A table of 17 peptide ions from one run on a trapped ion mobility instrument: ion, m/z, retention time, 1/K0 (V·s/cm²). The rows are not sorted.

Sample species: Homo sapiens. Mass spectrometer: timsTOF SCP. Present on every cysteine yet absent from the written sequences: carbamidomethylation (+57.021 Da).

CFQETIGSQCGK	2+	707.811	27.8	0.974
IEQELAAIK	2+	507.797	34.3	0.859
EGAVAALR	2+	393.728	24.4	0.755
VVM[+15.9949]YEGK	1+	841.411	16.9	1.342
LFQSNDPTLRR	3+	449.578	29.9	0.756
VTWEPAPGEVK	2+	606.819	37.1	0.872
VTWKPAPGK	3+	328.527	23.1	0.710
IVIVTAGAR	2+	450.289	34.5	0.796
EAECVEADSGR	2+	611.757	15.2	0.890
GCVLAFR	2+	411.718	38.0	0.758
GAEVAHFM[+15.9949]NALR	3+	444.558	37.3	0.750
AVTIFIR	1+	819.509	45.6	1.347
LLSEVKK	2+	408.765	18.5	0.760
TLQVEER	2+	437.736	21.1	0.806
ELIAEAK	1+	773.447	23.5	1.283
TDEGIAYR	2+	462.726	22.4	0.794
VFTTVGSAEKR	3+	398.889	23.1	0.758